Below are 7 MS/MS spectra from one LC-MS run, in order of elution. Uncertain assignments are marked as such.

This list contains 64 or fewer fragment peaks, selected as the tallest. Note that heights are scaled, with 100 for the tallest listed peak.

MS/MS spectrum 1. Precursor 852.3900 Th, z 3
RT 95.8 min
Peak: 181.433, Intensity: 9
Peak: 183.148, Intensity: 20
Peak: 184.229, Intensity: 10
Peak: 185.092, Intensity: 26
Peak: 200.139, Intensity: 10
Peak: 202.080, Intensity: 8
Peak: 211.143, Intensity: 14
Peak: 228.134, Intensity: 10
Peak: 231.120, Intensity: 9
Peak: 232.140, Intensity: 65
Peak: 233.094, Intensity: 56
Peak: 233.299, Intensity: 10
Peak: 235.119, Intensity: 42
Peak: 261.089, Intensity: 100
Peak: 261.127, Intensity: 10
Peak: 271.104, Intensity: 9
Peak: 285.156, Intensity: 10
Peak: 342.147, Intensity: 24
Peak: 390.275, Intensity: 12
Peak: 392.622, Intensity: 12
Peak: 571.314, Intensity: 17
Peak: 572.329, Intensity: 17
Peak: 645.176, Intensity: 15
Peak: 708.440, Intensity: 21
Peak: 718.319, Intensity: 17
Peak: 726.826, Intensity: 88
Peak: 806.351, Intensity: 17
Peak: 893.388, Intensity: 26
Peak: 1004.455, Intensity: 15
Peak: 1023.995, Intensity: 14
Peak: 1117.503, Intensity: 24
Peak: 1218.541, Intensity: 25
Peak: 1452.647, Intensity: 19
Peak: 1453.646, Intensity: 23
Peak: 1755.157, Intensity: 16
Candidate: EMVMGLN[Deamidated]VLDPHTSHSWLC[Carbamidomethyl]DGR
Match probability: 70%
Runners-up: EMVMGLNVLDPHTSHSWLC[Carbamidomethyl]DGR at M+1 (prob. 20%)
Deamidation and a 13C precursor both add about 1 Da.
Protein: Lysine-specific demethylase 3B (KDM3B, Q7LBC6) | Taxon: Homo sapiens
Peak identities for the first candidate: 232.140 y_2 | 233.094 a_2 | 235.119 int. PH | 261.089 b_2 | 342.147 b_3-H2O | 718.319 y_12-NH3²⁺ | 726.826 y_12²⁺ | 806.351 y_6 | 893.388 y_7 | 1004.455 y_17²⁺ | 1023.995 y_18-H2O²⁺ | 1117.503 y_9 | 1218.541 y_10 | 1452.647 y_12 | 1453.646 y_12 iso1

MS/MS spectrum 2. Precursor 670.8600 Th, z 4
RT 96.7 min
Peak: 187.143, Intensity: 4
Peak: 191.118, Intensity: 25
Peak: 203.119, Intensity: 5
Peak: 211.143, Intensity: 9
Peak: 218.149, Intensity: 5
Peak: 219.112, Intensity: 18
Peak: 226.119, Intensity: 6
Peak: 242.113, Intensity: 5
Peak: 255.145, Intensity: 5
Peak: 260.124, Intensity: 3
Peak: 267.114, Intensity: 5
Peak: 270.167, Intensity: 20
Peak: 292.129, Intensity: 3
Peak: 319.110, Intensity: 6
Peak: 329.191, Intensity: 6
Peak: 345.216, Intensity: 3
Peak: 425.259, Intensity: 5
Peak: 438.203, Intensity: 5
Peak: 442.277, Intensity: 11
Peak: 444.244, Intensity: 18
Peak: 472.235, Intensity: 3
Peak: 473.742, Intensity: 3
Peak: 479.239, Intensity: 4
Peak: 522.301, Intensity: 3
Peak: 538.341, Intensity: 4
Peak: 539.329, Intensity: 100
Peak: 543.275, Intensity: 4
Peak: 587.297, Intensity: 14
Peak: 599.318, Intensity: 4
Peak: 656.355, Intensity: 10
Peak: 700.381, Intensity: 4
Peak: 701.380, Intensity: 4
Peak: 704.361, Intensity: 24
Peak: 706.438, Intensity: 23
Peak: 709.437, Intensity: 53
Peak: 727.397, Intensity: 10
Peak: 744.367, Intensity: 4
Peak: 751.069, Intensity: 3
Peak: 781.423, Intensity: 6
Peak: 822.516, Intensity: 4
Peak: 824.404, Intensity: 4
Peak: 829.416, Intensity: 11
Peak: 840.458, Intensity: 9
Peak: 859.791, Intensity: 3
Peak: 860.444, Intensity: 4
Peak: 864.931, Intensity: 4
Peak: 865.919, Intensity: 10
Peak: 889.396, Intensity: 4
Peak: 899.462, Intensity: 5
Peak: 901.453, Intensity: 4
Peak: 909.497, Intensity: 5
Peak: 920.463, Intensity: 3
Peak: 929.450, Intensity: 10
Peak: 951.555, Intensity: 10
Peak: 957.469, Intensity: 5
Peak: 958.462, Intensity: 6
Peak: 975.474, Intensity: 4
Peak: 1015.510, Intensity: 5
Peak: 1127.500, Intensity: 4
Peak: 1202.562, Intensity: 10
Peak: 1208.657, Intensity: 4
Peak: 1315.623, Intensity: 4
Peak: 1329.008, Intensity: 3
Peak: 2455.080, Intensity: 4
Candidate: VDKEALALC[Carbamidomethyl]TDRDLQEIGIPLGPR at M+1
Match probability: 90%
Runners-up: -
Protein: Triacylglycerol hydrolase DDHD2 (DDHD2, O94830) | Taxon: Homo sapiens | Order not fixed by the main ion series: V1-E4, T10-D13, L14-Q15, G18-I19, G22-R24
Peak identities: 211.143 int. IP | 255.145 y_2-NH3 | 270.167 y_5²⁺ | 329.191 y_3 | 425.259 y_4-NH3 | 442.277 y_4 | 444.244 a_4 | 472.235 b_4 | 522.301 y_5-NH3 | 539.329 y_5 | 543.275 b_5 | 656.355 b_6 | 709.437 y_7 | 727.397 b_7 | 744.367 b_13²⁺ | 781.423 y_14-NH3²⁺ | 822.516 y_8 | 840.458 y_15²⁺ | 864.931 b_15²⁺ | 920.463 y_16²⁺ | 929.450 b_16²⁺ | 951.555 y_9

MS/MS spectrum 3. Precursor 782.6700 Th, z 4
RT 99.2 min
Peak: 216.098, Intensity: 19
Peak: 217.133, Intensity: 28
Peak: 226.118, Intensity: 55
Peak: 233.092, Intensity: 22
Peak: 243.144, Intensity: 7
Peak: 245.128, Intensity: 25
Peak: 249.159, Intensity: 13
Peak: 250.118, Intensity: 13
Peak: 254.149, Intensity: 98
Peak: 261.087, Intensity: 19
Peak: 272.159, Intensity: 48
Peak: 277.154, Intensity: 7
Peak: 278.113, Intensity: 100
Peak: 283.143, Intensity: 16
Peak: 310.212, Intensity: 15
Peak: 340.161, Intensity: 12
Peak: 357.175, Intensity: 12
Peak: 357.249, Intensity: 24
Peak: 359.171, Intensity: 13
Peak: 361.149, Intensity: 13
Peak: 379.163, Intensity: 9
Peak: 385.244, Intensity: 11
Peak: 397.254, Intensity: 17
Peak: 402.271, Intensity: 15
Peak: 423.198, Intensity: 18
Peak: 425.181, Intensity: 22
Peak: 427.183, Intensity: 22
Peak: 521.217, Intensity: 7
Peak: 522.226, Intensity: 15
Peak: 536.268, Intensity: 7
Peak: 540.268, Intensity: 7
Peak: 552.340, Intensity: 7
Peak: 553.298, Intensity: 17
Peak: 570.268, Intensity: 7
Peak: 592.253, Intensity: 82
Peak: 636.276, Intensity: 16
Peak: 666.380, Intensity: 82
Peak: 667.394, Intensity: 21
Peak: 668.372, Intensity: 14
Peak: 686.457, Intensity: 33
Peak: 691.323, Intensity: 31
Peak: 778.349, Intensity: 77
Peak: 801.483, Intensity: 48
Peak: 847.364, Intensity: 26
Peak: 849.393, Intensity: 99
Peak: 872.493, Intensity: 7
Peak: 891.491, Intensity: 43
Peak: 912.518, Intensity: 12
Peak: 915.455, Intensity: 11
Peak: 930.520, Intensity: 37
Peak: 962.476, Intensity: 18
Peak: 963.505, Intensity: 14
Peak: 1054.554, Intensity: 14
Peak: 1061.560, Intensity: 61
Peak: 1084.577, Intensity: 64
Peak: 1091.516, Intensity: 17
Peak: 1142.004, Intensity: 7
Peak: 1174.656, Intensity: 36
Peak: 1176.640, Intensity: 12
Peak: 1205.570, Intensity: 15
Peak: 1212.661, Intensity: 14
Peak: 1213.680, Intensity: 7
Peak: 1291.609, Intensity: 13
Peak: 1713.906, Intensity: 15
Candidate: IPVIENPQYFGITNSQLKPDTFVQHIK at M+1
Match probability: 85%
Runners-up: none of these (prob. 15%)
Protein: BDNF/NT-3 growth factors receptor (NTRK2, Q16620) | Taxon: Homo sapiens | Order not fixed by the main ion series: I1-V3, I4-E5, P7-Q8, F10-L17, P19-D20, T21-Q24, H25-K27
Peak identities: 310.212 b_3 | 397.254 y_3 | 552.340 b_5 | 666.380 b_6 | 872.493 y_7 | 891.491 b_8 | 1054.554 b_9 | 1061.560 b_19-H2O²⁺ | 1084.577 y_9 | 1212.661 y_10

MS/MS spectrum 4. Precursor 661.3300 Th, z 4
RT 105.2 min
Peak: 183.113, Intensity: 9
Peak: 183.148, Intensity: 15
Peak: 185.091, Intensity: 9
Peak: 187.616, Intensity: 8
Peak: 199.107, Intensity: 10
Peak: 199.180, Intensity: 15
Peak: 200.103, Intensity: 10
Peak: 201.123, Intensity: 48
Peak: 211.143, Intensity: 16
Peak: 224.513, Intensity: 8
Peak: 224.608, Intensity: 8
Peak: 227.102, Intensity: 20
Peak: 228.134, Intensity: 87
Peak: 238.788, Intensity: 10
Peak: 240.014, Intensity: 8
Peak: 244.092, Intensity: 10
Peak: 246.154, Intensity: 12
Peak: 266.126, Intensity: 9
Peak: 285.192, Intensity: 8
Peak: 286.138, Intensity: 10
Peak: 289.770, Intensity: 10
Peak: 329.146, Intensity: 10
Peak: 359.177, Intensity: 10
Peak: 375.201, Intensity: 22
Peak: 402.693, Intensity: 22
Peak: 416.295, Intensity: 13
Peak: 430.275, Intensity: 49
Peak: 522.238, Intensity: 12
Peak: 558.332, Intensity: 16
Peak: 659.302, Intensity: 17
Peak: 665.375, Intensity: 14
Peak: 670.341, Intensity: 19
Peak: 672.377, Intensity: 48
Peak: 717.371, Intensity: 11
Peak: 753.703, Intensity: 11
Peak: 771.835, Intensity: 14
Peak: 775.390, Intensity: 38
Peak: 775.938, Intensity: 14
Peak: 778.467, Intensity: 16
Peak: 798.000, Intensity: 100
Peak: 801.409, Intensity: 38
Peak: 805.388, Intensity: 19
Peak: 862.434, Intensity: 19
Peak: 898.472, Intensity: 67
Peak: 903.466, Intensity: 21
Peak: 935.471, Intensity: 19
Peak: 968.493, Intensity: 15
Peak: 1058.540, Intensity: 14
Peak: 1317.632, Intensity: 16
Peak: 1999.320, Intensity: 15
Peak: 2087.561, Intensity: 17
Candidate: LNFLYQAAHC[Carbamidomethyl]VLAQDPENQALAR
Match probability: 90%
Runners-up: -
Precursor mass error: -6.1 ppm | Protein: Ribonuclease P protein subunit p21 (RPP21, Q9H633) | Taxon: Homo sapiens | Order not fixed by the main ion series: L1-N2, L4-H9, C10-V11, L12-D15, A20-L21, A22-R23
Peak identities: 228.134 b_2 | 246.154 y_2 | 375.201 b_3 | 430.275 y_4 | 558.332 y_5 | 672.377 y_6 | 801.409 y_7 | 898.472 y_8 | 903.466 b_8-H2O | 1058.540 b_9 | 1317.632 b_11

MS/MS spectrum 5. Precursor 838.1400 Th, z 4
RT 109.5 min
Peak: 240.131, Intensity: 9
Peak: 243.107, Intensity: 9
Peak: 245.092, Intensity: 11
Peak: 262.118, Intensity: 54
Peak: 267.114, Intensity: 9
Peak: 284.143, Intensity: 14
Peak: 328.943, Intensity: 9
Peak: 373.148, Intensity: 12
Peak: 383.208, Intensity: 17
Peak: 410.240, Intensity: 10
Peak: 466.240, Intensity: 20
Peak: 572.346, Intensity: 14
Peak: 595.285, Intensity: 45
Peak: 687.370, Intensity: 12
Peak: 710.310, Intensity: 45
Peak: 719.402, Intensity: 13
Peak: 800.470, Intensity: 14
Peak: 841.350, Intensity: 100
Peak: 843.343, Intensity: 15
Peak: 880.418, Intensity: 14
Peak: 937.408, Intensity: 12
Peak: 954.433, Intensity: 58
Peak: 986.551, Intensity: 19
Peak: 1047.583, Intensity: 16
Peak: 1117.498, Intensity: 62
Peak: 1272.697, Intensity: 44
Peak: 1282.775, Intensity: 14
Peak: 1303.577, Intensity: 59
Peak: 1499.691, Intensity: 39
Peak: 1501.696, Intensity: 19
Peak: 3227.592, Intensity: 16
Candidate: FNQTYQLAHGTAEEKMPVWYIMDEFGSR at M+1
Match probability: 65%
Runners-up: FNQ[Deamidated]TYQLAHGTAEEKMPVWYIMDEFGSR (prob. 15%); FNQTYQ[Deamidated]LAHGTAEEKMPVWYIMDEFGSR (prob. 10%)
Protein: Tubulin--tyrosine ligase-like protein 12 (TTLL12, Q14166) | Taxon: Homo sapiens
Peak identities for the first candidate: 243.107 int. NQ | 245.092 b_2-NH3 | 262.118 b_2 | 373.148 b_3-NH3 | 383.208 int. PVW | 466.240 y_4 | 595.285 y_5 | 710.310 y_6 | 841.350 y_7 | 880.418 b_22³⁺ | 937.408 y_8-NH3 | 954.433 y_8 | 1117.498 y_9 | 1303.577 y_10 | 1499.691 y_12

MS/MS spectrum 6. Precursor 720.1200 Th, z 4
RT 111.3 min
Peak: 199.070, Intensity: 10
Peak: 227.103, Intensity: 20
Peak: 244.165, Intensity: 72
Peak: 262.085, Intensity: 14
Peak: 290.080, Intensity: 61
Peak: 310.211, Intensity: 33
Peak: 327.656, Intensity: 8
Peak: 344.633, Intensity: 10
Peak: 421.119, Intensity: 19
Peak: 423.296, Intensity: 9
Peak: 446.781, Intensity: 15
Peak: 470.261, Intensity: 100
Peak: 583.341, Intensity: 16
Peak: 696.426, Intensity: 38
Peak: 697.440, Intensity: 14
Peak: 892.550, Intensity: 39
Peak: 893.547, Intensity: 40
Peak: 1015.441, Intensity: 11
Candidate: C[Carbamidomethyl]EMPELVQHKLDDIFEPVLIPEPK at M+1
Match probability: 90%
Runners-up: -
Protein: Cytoskeleton-associated protein 5 (CKAP5, Q14008) | Taxon: Homo sapiens | Order not fixed by the main ion series: C1-E2, P4-E16, P17-V18, P21-E22, P23-K24
Peak identities: 227.103 int. PE | 244.165 y_2 | 262.085 a_2 | 290.080 b_2 | 310.211 int. PVL | 421.119 b_3 | 423.296 int. PVLI | 446.781 y_8²⁺ | 470.261 y_4 | 583.341 y_5 | 696.426 y_6 | 892.550 y_8 | 893.547 y_8 iso1

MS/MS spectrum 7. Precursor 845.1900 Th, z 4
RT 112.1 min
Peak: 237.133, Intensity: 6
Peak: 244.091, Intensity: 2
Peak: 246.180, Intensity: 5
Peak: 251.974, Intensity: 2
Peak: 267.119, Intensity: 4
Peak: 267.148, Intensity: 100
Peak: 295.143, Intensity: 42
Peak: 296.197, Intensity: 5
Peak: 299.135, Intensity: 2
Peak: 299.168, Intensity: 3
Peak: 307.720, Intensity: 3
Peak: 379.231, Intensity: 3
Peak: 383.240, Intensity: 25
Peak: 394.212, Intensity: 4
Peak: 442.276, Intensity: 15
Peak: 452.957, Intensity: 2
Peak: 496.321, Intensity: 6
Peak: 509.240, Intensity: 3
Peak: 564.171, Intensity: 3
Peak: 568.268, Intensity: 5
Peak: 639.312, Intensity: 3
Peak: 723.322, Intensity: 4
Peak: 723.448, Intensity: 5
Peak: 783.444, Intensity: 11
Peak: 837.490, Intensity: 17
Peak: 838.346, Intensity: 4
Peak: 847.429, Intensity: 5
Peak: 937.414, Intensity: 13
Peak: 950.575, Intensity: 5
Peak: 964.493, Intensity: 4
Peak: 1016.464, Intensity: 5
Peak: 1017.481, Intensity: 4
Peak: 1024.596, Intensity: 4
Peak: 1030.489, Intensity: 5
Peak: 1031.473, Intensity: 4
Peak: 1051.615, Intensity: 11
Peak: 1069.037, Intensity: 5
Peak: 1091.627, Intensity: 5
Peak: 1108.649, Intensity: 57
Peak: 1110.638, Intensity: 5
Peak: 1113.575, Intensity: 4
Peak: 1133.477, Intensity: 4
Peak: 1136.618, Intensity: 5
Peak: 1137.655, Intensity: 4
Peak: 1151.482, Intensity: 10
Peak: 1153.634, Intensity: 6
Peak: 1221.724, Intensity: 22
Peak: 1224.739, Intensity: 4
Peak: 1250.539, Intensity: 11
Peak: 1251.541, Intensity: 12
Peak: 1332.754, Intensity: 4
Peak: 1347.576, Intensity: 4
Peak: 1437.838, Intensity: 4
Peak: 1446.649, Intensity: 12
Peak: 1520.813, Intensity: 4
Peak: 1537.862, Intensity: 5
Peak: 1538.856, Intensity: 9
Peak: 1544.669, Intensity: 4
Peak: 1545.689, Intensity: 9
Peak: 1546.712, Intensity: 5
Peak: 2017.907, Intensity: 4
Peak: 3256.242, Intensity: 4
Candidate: FFVDGQWVHDPSEPVVTSQLGTINNLIHVK at M+1
Match probability: 90%
Runners-up: -
Protein: 5'-AMP-activated protein kinase subunit beta-2 (PRKAB2, O43741) | Taxon: Homo sapiens | Order not fixed by the main ion series: G5-E13, P14-V16, T17-Q19, N25-L26, V29-K30
Peak identities: 237.133 int. VH | 246.180 y_2 | 267.148 a_2 | 295.143 b_2 | 296.197 int. PVV | 299.168 int. QLG | 383.240 y_3 | 394.212 b_3 | 496.321 y_4 | 509.240 b_4 | 723.448 y_6 | 837.490 y_7 | 950.575 y_8 | 1051.615 y_9 | 1108.649 y_10 | 1221.724 y_11 | 1332.754 y_12-NH3 | 1537.862 y_14 | 1538.856 y_14 iso1 | 1544.669 b_13

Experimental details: The sample material stems from Homo sapiens. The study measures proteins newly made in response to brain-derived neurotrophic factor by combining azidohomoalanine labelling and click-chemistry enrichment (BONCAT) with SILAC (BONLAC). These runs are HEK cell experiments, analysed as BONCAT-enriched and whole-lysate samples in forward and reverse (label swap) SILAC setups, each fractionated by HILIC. The protease here was trypsin. Ion dissociation was performed by HCD.